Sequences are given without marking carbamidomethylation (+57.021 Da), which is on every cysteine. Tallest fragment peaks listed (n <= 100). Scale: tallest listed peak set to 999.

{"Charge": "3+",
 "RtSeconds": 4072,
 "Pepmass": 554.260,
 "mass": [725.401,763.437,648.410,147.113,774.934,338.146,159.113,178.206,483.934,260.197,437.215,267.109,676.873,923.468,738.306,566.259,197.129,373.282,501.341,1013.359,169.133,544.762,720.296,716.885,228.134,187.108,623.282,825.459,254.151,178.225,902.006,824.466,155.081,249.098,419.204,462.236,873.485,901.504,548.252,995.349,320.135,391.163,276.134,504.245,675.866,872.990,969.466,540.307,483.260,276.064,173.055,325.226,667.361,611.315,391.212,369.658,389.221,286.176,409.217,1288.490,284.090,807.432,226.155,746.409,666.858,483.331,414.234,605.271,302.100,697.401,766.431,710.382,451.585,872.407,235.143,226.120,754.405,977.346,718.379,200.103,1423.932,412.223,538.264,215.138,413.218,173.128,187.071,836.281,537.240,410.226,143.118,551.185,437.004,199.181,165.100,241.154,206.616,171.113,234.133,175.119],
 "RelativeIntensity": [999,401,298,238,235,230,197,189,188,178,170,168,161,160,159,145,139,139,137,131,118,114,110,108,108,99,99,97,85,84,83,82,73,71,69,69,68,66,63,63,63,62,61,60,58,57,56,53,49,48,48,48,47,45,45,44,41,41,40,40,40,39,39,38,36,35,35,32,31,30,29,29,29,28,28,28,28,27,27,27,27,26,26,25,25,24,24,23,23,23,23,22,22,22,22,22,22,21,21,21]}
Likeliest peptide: EHAVEGDCDFQLLK
Certainty: 99%
Mods: only the fixed ones; Elemental formula: C71H109N19O25S; Share of listed intensity explained: 42%; Bond coverage: 12 of 13; Precursor neutral mass: 1659.758 Da
Fragment ions: y6 = 763.437 | y5 = 648.410 | y1 = 147.113 | b3 = 338.146 | y2 = 260.197 | b4 = 437.215 | b2 = 267.109 | y7 = 923.468 | b7 = 738.306 | b5 = 566.259 | y3 = 373.282 | y4 = 501.341 | b9 = 1013.359 | b7-H2O = 720.296 | b6 = 623.282 | b2-H2O = 249.098 | b4-H2O = 419.204 | y7²⁺ = 462.236 | b9-H2O = 995.349 | b3-H2O = 320.135 | internal-DFQ = 391.163 | internal-DFQL = 504.245 | b7²⁺ = 369.658 | internal-FQL = 389.221 | a4 = 409.217 | b11 = 1288.490 | internal-EGD-H2O = 284.090 | y6-NH3 = 746.409 | y4-H2O = 483.331 | b6-H2O = 605.271 | internal-EGD = 302.100 | a5 = 538.264

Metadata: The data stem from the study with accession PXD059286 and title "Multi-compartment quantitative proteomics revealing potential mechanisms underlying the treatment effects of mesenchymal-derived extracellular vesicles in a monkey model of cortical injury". Taxon: Macaca mulatta. Recorded for this sample: material: depleted plasma; health: cortical injury of primary motor cortex; time: 14 days after injury (before second infusion). Protein digestion was performed with trypsin. Instrument used: Orbitrap Fusion Lumos. Fragmentation used: HCD.